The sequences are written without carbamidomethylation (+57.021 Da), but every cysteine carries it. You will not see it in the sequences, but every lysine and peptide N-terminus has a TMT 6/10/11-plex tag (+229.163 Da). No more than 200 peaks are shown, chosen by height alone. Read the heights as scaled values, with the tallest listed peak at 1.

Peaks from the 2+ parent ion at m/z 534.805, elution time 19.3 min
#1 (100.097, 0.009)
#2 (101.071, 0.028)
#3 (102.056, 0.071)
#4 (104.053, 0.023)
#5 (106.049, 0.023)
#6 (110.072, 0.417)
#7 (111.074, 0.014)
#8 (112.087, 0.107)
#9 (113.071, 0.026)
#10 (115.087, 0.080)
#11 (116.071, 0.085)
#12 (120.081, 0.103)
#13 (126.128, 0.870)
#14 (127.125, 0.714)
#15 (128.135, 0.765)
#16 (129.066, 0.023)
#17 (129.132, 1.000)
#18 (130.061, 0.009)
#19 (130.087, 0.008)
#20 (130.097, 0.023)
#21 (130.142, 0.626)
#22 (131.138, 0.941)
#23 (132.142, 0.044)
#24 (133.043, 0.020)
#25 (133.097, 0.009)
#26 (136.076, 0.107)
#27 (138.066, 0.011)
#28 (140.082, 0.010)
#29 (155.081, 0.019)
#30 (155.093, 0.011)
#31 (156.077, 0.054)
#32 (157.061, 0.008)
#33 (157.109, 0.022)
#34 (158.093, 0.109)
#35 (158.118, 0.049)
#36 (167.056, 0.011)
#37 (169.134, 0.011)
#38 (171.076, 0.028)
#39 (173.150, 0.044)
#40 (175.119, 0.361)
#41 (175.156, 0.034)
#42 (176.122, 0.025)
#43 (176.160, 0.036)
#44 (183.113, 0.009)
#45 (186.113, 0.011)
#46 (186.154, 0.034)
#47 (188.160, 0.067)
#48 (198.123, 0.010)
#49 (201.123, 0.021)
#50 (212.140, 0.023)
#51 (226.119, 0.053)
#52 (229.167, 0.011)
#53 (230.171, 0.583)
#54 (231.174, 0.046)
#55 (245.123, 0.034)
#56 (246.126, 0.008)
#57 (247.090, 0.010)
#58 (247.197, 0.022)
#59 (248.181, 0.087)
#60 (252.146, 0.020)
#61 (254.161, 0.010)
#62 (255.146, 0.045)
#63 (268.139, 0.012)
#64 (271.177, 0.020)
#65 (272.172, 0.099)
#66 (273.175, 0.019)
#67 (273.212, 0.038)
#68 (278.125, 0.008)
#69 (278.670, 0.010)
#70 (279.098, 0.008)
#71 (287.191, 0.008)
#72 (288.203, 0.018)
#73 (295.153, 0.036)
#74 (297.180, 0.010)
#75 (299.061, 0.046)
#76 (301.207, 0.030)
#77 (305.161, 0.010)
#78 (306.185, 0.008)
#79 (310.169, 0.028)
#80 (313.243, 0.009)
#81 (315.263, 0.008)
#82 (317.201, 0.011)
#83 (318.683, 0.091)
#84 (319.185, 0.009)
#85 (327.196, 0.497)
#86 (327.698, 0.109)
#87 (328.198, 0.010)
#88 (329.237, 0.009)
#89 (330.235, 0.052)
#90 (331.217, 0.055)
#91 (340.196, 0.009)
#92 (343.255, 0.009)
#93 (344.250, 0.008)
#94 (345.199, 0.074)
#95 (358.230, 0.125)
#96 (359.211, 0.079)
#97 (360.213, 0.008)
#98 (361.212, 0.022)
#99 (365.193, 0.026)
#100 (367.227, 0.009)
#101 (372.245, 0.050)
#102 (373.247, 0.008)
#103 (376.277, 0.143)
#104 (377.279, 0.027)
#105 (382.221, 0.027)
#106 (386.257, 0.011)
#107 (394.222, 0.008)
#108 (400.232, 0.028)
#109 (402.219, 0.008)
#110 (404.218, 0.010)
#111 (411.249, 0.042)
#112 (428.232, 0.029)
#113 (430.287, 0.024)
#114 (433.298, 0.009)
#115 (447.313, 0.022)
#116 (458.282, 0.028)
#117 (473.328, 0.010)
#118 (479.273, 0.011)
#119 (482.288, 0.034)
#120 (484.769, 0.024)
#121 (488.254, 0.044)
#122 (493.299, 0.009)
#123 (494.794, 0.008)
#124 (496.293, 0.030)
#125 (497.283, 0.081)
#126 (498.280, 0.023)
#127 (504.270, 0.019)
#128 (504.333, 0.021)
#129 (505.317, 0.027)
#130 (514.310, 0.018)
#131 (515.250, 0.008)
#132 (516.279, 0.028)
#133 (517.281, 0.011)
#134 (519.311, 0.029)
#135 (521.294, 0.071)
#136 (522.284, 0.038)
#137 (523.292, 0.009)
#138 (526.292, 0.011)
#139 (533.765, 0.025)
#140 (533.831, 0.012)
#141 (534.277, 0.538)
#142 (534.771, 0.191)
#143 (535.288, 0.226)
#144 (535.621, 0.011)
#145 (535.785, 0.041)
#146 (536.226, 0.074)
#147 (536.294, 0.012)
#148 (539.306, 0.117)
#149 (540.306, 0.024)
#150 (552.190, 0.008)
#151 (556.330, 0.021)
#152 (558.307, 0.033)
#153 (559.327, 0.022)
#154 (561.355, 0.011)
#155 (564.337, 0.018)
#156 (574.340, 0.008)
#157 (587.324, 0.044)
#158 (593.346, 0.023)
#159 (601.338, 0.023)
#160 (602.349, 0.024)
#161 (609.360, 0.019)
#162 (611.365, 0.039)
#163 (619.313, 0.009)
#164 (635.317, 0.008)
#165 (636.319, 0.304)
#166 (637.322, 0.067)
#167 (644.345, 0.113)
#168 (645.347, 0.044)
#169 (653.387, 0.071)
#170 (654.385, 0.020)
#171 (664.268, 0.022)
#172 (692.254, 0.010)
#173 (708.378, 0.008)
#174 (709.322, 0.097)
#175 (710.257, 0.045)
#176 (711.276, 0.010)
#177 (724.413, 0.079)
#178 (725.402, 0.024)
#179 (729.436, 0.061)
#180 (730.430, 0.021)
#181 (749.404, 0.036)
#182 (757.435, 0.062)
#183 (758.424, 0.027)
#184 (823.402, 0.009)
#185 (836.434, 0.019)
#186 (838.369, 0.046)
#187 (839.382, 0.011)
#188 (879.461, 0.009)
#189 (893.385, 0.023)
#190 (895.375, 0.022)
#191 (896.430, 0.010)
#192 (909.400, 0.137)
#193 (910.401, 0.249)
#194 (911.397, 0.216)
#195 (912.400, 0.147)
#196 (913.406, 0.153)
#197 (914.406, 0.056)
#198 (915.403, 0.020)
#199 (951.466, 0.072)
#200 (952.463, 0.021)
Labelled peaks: 102.06 Imm-E, 110.07 Imm-H, 111.07 Imm-H 13C, 112.09 Imm-R-NH3, 126.13 reporter, 127.13 reporter, 128.14 reporter, 129.13 reporter, 130.14 reporter, 131.14 reporter, 132.14 reporter 13C, 157.11 y1-H2O, 158.09 y1-NH3, 175.12 y1, 176.12 y1 13C, 230.17 intact tag, 231.17 intact tag 13C, 295.15 y2-NH3, 317.20 a1, 345.20 b1, 430.29 a2, 458.28 b2, 482.29 y4, 526.29 precursor-NH3^2+, 559.33 a3, 587.32 b3, 644.35 b4, 645.35 b4 13C, 724.41 y6, 729.44 a5, 757.44 b5
Ranking:
1. DLEGLHR	0.90
PTMs: only the fixed ones; Elemental formula: C43[13C]4H78N13[15N]O14; Calculated monoisotopic mass: 1067.5926 Da; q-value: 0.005; Protein match: Stromal interaction molecule 1 (STIM1, Q13586); Protein's organism: Homo sapiens

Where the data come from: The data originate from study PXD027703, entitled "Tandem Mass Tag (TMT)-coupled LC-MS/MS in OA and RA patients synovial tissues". The biological material was derived from Homo sapiens. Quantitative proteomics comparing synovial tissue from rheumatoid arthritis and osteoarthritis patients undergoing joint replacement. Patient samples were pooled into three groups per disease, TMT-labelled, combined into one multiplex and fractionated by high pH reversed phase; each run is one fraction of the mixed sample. Sample details: run type: fraction series; material: synovial tissue; mixed groups: rheumatoid arthritis pools and osteoarthritis pools; extract: high pH reversed-phase peptide fraction. Peptides were generated by digestion with trypsin. Instrument = Q Exactive; fragmentation = HCD.